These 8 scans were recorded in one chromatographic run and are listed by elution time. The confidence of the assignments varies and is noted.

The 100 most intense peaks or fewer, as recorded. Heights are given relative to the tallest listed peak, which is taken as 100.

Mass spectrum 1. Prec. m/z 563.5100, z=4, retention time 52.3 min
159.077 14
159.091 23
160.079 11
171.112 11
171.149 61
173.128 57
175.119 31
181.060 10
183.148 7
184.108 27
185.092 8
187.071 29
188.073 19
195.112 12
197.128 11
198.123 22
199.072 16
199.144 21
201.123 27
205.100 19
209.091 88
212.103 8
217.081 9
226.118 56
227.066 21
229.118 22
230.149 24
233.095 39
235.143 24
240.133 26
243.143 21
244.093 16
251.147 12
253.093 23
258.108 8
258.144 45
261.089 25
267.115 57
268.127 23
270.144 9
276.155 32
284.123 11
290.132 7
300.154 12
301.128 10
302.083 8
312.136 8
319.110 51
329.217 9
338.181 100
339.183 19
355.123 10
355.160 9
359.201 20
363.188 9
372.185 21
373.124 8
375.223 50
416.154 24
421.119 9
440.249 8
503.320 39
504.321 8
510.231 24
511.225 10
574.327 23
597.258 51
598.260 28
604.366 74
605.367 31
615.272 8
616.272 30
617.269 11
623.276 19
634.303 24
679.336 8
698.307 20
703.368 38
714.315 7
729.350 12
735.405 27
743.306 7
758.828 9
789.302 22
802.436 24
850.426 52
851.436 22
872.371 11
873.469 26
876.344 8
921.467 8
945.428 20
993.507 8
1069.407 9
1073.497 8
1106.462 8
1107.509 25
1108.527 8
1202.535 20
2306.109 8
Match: NKEDQ[Deamidated]YDHLDAADMTKVEK (confidence 50%); alternatively NKEDQYDHLDAADMTKVEK selected as M+1 (confidence 45%)
Fragment ions (best match):
226.118: b2-NH3
243.143: b2
258.108: DAA internal
258.144: y2-H2O
276.155: y2
300.154: LDA internal
329.217: TKV internal
355.160: b3-NH3
359.201: y6-H2O++
372.185: b3
375.223: y3
416.154: YDH internal
503.320: y4
504.321: y4 isotope
604.366: y5
605.367: y5 isotope
679.336: y12++
735.405: y6
758.828: b13++
850.426: y7
851.436: y7 isotope
876.344: b7-H2O
921.467: y8

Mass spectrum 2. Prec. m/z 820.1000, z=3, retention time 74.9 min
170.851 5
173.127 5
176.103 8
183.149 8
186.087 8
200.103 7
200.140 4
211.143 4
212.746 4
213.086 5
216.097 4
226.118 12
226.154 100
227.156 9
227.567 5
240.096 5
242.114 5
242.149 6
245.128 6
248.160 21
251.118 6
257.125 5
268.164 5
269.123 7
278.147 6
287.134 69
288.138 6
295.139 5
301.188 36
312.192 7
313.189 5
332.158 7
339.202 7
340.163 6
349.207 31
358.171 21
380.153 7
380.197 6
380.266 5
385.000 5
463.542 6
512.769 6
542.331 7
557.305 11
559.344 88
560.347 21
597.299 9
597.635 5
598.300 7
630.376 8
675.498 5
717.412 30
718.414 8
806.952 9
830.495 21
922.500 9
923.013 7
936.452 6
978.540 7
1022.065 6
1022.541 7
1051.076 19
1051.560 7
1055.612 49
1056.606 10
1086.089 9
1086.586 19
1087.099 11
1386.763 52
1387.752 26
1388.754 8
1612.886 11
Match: TGQAGSLSGSPKPFSPQLSAPITTK selected as M+1 (confidence 75%); alternatively TGQAGSLSGSPKPFSPQ[Deamidated]LSAPITTK (confidence 15%)
Fragment ions (best match):
183.149: PI-CO internal
186.087: GQ internal
200.103: QA internal
211.143: PI internal
216.097: AGS internal
226.118: PQ internal
226.154: PK internal
227.156: PK internal isotope
242.114: GSP internal
242.149: QL internal
245.128: PF internal
248.160: y2
257.125: GQA internal
269.123: b3-H2O
287.134: b3
288.138: b3 isotope
312.192: PIT internal
332.158: PFS internal
339.202: PQL internal
340.163: b4-H2O
349.207: y3
358.171: b4
557.305: PKPFS internal
559.344: y5
560.347: y5 isotope
597.299: b7-H2O
598.300: b7-H2O isotope
630.376: y6
717.412: y7
718.414: y7 isotope
830.495: y8
978.540: y19++
1022.065: y20++
1055.612: y10
1086.089: y22++
1086.586: y22++ isotope
1386.763: y13

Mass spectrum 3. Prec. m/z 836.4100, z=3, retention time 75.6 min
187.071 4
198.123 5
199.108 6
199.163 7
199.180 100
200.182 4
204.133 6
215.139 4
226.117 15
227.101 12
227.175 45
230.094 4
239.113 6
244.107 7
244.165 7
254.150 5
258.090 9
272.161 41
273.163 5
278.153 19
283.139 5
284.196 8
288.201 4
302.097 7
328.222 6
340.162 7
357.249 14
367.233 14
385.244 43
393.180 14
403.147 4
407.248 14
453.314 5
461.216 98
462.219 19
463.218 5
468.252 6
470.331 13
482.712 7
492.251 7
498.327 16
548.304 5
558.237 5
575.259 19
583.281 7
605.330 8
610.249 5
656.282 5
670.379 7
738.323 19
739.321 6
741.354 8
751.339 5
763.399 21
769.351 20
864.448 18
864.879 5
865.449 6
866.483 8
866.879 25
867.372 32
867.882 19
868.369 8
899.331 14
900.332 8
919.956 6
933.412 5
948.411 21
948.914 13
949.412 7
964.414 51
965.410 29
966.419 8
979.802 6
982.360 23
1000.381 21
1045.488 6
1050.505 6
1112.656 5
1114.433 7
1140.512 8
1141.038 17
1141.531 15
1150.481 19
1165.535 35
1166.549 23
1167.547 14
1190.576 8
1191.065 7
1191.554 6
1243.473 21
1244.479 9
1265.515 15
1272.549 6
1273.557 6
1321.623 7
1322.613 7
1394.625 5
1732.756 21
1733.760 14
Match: LITGIIYPQNKDGEPEYNPC[Carbamidomethyl]GK selected as M+1 (confidence 90%)
Modified residues: carbamidomethylation on C20
Calculated monoisotopic mass: 2505.2210 Da
Fragment ions:
187.071: GE internal
198.123: PQ-CO internal
199.108: EP-CO internal
199.180: a2
200.182: a2 isotope
204.133: y2
215.139: IT internal
226.117: PQ internal
227.101: EP internal
227.175: b2
230.094: PC[Carbamidomethyl]-CO internal
254.150: ITG-H2O internal
258.090: PC[Carbamidomethyl] internal
272.161: ITG internal
273.163: ITG internal isotope
284.196: GII internal
302.097: DGE internal
328.222: b3
340.162: PQN internal
357.249: a4
367.233: b4-H2O
385.244: b4
461.216: y4
462.219: y4 isotope
468.252: PQNK internal
470.331: a5
482.712: y8++
498.327: b5
558.237: y5-NH3
575.259: y5
583.281: PQNKD internal
738.323: y6
739.321: y6 isotope
763.399: b14-NH3++
866.879: y15++
867.372: y7
868.369: y7 isotope
948.411: y16++
948.914: y16++ isotope
949.412: y16++ 2nd isotope
964.414: y8
965.410: y8 isotope
966.419: y8 2nd isotope
1150.481: y10
1265.515: y11
1732.756: y15
1733.760: y15 isotope

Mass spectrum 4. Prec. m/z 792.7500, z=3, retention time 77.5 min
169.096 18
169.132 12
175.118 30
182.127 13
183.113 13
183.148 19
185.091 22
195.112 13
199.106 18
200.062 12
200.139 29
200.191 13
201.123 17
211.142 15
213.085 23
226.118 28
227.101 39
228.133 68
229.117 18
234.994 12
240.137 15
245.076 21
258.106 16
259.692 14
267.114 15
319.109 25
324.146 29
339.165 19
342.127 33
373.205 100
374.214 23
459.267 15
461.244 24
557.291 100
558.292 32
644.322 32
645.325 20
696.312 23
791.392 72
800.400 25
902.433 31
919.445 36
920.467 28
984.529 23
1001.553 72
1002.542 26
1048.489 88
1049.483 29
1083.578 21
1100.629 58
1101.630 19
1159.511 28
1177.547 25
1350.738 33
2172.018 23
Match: QVIHPNQIAVVQEQFSPSPEK selected as M+1 (confidence 90%)
Modified residues: none
Calculated monoisotopic mass: 2374.2281 Da
Fragment ions:
185.091: SP internal
199.106: PE-CO internal
200.139: a2
227.101: PE internal
228.133: b2
258.106: QE internal
373.205: y3
461.244: b4-NH3
557.291: y5
558.292: y5 isotope
644.322: y6
645.325: y6 isotope
800.400: b7-NH3
902.433: y8-NH3
919.445: y8
984.529: b9-NH3
1001.553: b9
1048.489: y9
1049.483: y9 isotope
1083.578: b10-NH3
1100.629: b10
1101.630: b10 isotope
1159.511: y10-NH3

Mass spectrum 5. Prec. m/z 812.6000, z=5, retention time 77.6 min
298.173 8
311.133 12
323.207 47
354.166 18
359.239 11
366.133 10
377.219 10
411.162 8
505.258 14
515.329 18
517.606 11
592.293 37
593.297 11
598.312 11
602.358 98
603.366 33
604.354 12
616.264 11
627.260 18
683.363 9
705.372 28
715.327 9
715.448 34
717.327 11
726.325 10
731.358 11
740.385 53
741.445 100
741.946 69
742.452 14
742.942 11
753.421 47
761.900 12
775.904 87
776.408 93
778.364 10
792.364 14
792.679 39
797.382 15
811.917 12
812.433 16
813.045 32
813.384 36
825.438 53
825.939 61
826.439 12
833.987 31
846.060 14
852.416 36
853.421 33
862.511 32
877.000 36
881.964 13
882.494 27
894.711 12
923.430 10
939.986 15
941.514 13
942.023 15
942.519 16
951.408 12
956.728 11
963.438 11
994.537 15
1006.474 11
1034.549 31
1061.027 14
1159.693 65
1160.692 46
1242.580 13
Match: HPHTGDTKEEKDKDDQ[Deamidated]EWESPSPPKPTVFISGVIAR (confidence 65%); alternatively HPHTGDTKEEKDKDDQEWESPSPPKPTVFISGVIAR selected as M+1 (confidence 25%)
Fragment ions (best match):
298.173: PTV internal
323.207: PPK internal
354.166: b3-H2O
359.239: y3
411.162: HTGD internal
515.329: y5
602.358: y6
603.366: y6 isotope
627.260: b6-H2O
715.448: y7
741.445: y14++
741.946: y14++ isotope
742.452: y14++ 2nd isotope
862.511: y8
877.000: y17++
941.514: y18++
942.023: y18++ isotope
942.519: y18++ 2nd isotope
1034.549: y19++
1159.693: y11
1160.692: y11 isotope
1242.580: b11-H2O

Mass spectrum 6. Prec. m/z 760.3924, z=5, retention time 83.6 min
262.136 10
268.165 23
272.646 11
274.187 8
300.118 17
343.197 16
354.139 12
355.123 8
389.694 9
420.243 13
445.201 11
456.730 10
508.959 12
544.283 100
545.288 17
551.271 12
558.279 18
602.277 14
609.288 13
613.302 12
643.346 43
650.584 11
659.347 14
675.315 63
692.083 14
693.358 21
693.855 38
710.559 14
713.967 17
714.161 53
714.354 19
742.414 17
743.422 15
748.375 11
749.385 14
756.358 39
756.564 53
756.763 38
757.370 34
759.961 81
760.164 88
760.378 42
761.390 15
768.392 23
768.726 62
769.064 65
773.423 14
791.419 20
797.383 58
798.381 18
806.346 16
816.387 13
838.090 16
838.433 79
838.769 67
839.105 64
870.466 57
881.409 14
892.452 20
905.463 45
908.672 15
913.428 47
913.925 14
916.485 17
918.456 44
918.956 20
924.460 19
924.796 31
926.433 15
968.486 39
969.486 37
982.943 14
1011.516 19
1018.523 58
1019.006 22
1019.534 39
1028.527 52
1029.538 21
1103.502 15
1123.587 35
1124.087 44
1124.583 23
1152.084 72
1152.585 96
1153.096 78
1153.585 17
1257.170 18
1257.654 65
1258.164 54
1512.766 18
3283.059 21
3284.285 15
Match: TIQQDSNKLPC[Carbamidomethyl]PLGPLTVWHEEHVLNKNEATTK (confidence 90%)
Modified residues: carbamidomethylation on C11
Calculated monoisotopic mass: 3796.9207 Da
Fragment ions:
268.165: PLG internal
343.197: b3
420.243: y4
445.201: DSNK internal
748.375: b13++
749.385: y19+++
768.392: y20+++
773.423: y7-H2O
791.419: y7
838.433: y22+++
838.769: y22+++ isotope
839.105: y22+++ 2nd isotope
905.463: y8
918.456: y15++
918.956: y15++ isotope
1011.516: b9-NH3
1018.523: y17++
1028.527: b9
1029.538: b9 isotope
1123.587: y19++
1124.087: y19++ isotope
1124.583: y19++ 2nd isotope
1152.084: y20++
1152.585: y20++ isotope
1153.096: y20++ 2nd isotope
1257.170: y22++
1512.766: y13

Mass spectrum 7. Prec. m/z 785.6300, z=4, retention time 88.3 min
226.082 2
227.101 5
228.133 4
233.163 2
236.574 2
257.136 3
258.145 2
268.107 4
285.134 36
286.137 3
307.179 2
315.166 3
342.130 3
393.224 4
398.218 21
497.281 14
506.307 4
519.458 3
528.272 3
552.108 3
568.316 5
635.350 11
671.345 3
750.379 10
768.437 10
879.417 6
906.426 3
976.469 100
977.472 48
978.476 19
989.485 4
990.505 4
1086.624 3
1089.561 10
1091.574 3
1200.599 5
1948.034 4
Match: FHIYNGTRPC[Carbamidomethyl]ESVSSSVQLPEDELFAR selected as M+1 (confidence 90%)
Modified residues: carbamidomethylation on C10
Calculated monoisotopic mass: 3137.4876 Da
Fragment ions:
227.101: PE internal
228.133: VQ internal
257.136: a2
285.134: b2
286.137: b2 isotope
315.166: SVQ internal
342.130: PED internal
393.224: y3
398.218: b3
506.307: y4
635.350: y5
750.379: y6
879.417: y7
976.469: y8
977.472: y8 isotope
978.476: y8 2nd isotope
989.485: b8
1089.561: y9

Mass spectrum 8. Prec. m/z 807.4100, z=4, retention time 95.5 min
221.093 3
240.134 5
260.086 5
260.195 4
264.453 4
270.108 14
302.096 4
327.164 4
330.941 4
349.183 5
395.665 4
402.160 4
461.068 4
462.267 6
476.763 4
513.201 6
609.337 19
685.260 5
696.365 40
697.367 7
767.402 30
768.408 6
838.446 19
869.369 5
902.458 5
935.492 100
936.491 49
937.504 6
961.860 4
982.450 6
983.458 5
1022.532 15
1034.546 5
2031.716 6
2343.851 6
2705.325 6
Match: SSNDHGSLALTPRPQLELAESSPAASFLSSR selected as M+1 (confidence 90%)
Modified residues: none
Calculated monoisotopic mass: 3224.6062 Da
Fragment ions:
240.134: PAA internal
327.164: SPAA internal
349.183: y3
462.267: y4
609.337: y5
685.260: b7
696.365: y6
697.367: y6 isotope
767.402: y7
768.408: y7 isotope
838.446: y8
869.369: b9
902.458: b17++
935.492: y9
936.491: y9 isotope
982.450: b10
983.458: b10 isotope
1022.532: y10

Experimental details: Sample from Homo sapiens. Experimental condition: material: cultured cells; fraction: HILIC fraction 13. The protease used was trypsin. Fragmentation = HCD.